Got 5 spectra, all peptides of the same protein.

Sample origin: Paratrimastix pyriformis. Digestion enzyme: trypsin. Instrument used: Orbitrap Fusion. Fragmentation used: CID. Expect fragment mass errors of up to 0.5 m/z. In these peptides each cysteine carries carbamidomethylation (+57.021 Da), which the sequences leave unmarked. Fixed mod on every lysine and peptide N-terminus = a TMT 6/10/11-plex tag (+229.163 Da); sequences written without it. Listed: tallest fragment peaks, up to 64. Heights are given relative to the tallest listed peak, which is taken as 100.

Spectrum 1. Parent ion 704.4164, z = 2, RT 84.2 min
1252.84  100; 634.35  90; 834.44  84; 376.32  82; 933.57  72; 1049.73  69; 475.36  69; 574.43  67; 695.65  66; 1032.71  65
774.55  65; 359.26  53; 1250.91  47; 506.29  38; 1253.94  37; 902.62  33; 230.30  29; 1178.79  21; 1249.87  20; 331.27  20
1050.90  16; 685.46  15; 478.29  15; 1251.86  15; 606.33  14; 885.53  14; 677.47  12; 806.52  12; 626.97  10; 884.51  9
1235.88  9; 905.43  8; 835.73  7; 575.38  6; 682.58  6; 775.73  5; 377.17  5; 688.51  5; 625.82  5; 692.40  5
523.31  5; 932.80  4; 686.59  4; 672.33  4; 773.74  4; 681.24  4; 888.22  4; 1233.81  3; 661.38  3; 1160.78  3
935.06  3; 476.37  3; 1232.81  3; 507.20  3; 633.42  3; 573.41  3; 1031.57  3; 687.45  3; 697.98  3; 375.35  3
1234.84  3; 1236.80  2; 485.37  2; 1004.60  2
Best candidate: EFQAEVVK
How sure: 0.99
Fragment assignments: 376.32 = y1; 475.36 = y2; 574.43 = y3; 774.55 = y5; 902.62 = y6; 1049.73 = y7; 359.26 = b1; 506.29 = b2; 634.35 = b3; 834.44 = b5; 933.57 = b6; 1032.71 = b7; 685.46 = y4-H2O; 884.51 = y6-H2O; 885.53 = y6-NH3; 1031.57 = y7-H2O; 688.51 = b4-NH3; 331.27 = a1; 478.29 = a2; 606.33 = a3; 677.47 = a4; 806.52 = a5; 1004.60 = a7; 695.65 = precursor-H2O^2+; 377.17 = y1 13C; 476.37 = y2 13C; 507.20 = b2 13C; 575.38 = y3 13C; 686.59 = y4-H2O 13C; 775.73 = y5 13C; 1050.90 = y7 13C

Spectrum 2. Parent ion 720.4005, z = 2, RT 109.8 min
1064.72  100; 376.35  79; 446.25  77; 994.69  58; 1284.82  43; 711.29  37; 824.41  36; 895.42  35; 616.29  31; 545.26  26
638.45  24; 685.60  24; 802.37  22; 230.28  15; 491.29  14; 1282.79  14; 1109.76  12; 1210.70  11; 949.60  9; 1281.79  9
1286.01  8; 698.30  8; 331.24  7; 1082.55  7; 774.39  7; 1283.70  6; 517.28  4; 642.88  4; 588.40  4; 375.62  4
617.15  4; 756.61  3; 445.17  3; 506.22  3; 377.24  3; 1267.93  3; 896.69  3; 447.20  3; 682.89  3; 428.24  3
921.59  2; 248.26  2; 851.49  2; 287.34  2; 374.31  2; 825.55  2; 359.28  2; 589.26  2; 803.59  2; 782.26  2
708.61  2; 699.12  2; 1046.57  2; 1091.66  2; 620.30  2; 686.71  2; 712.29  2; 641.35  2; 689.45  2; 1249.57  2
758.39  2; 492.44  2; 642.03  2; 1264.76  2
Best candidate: TDVAWFDK
How sure: 0.99
Fragment assignments: 376.35 = y1; 491.29 = y2; 638.45 = y3; 824.41 = y4; 895.42 = y5; 994.69 = y6; 1109.76 = y7; 331.24 = b1; 446.25 = b2; 545.26 = b3; 616.29 = b4; 802.37 = b5; 949.60 = b6; 1064.72 = b7; 359.28 = y1-NH3; 428.24 = b2-H2O; 1046.57 = b7-H2O; 517.28 = a3; 588.40 = a4; 774.39 = a5; 921.59 = a6; 711.29 = precursor-H2O^2+; 377.24 = y1 13C; 447.20 = b2 13C; 492.44 = y2 13C; 617.15 = b4 13C; 825.55 = y4 13C

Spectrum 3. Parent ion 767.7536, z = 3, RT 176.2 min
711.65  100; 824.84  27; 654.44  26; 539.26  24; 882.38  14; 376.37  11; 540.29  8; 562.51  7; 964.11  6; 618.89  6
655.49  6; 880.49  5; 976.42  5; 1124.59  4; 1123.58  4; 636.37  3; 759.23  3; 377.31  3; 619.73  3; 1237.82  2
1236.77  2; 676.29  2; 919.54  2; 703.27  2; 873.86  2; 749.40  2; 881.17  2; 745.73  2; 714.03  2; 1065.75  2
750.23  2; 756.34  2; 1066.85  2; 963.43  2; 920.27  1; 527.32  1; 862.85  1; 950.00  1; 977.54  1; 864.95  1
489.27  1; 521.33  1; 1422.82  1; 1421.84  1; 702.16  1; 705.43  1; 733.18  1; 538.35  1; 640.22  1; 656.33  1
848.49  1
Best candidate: LMMQDAGFLNALLDYK
How sure: 0.99
Fragment assignments: 376.37 = y1; 539.26 = y2; 654.44 = y3; 880.49 = y5; 919.54 = b6; 976.42 = b7; 1123.58 = b8; 562.51 = b8^2+; 1236.77 = b9; 618.89 = b9^2+; 676.29 = b10^2+; 711.65 = b11^2+; 824.84 = b13^2+; 882.38 = b14^2+; 636.37 = y3-H2O; 759.23 = b12-H2O^2+; 377.31 = y1 13C; 540.29 = y2 13C; 655.49 = y3 13C; 977.54 = b7 13C

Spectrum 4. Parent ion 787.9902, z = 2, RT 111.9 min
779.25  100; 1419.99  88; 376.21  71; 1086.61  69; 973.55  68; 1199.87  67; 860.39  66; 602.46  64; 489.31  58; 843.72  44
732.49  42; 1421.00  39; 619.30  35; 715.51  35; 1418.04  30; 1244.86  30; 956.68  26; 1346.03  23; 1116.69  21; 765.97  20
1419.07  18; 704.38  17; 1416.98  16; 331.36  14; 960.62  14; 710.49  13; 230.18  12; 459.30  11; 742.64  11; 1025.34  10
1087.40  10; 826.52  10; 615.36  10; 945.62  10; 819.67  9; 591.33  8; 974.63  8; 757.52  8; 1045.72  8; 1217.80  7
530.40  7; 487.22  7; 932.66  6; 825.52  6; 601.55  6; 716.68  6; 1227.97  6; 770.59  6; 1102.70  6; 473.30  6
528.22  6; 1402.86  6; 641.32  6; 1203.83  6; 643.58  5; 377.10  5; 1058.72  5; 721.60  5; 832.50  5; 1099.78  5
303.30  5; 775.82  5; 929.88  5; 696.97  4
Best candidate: TQCIQILLK
How sure: 0.99
Fragment assignments: 376.21 = y1; 489.31 = y2; 602.46 = y3; 715.51 = y4; 843.72 = y5; 956.68 = y6; 1116.69 = y7; 1244.86 = y8; 331.36 = b1; 459.30 = b2; 619.30 = b3; 732.49 = b4; 860.39 = b5; 973.55 = b6; 1086.61 = b7; 1199.87 = b8; 825.52 = y5-H2O; 826.52 = y5-NH3; 1099.78 = y7-NH3; 303.30 = a1; 591.33 = a3; 704.38 = a4; 832.50 = a5; 945.62 = a6; 1058.72 = a7; 779.25 = precursor-H2O^2+; 377.10 = y1 13C; 716.68 = y4 13C; 974.63 = b6 13C

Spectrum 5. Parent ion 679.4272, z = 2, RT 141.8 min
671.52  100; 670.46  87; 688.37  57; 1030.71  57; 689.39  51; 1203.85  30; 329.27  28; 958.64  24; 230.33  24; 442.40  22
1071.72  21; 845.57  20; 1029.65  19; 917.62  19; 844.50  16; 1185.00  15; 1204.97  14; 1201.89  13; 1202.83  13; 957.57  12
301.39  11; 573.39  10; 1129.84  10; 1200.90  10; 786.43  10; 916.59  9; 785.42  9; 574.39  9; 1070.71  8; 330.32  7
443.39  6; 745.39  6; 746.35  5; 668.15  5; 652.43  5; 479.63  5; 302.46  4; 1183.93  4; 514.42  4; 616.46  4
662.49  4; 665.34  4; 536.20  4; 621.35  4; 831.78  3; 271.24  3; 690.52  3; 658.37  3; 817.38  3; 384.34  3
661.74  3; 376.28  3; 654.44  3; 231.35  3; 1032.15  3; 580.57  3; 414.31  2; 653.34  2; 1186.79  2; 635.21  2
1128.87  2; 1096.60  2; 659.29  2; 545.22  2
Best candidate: VLMDGVLLLR
How sure: 0.99
Fragment assignments: 514.42 = y4; 785.42 = y7; 916.59 = y8; 1029.65 = y9; 329.27 = b1; 442.40 = b2; 573.39 = b3; 688.37 = b4; 745.39 = b5; 844.50 = b6; 957.57 = b7; 1070.71 = b8; 271.24 = y2-NH3; 652.43 = y6-H2O; 301.39 = a1; 414.31 = a2; 443.39 = b2 13C; 653.34 = y6-H2O 13C

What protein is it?
Dynein heavy chain 8 (PAPYR_5947, A0ABQ8ULL9).